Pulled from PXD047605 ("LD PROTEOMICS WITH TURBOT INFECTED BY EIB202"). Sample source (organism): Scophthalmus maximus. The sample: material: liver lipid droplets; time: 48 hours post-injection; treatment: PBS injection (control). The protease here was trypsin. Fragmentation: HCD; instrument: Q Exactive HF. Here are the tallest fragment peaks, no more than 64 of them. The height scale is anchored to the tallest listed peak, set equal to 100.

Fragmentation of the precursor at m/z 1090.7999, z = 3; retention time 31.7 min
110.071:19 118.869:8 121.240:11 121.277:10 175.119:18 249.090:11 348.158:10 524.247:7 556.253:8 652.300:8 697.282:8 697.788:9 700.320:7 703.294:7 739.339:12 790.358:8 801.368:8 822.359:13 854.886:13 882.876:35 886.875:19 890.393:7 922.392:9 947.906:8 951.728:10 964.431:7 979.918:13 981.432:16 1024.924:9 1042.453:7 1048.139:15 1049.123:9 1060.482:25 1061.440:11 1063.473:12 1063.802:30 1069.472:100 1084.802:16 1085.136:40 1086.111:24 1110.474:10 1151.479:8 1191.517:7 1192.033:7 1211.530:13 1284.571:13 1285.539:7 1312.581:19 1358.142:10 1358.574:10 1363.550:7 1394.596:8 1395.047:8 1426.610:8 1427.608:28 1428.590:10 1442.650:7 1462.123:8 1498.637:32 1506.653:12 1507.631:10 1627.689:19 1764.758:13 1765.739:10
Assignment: M(+15.99)TVAHM(+15.99)WFDNQIHEADTTENQSGASFDR [99%]
Precursor mass error: +0.0 ppm; Bond coverage: 20 of 27; Order not shown by the fragments: M1-T2, F8-D9, N10-Q11, N20-Q21, G23-A24, S25-D27
Fragment matches: 1069.472 is precursor-CH4SO+++, 1085.136 is precursor-NH3+++, 882.876 is y16++, 1498.637 is y14, 1427.608 is y13, 1060.482 is y19++, 1627.689 is y15, 886.875 is b14++, 1312.581 is y12, 110.071 is H immonium, 175.119 is y1, 981.432 is y9, 1084.802 is precursor-H2O+++, 1764.758 is y16, 1284.571 is y22++, 1211.530 is y11, 822.359 is b13++, 979.918 is b16++, 739.339 is y7, 1506.653 is b12, 249.090 is b2, 348.158 is b3, 1110.474 is y10, 922.392 is b15++, 697.788 is b11++ M+1, 1394.596 is y24-CH4SO++, 697.282 is b11++, 1426.610 is y24++, 1151.479 is b9, 556.253 is b5, 1462.123 is y25++, 652.300 is y6, 1191.517 is y21++, 703.294 is b6, 524.247 is y4, 1442.650 is b12-CH4SO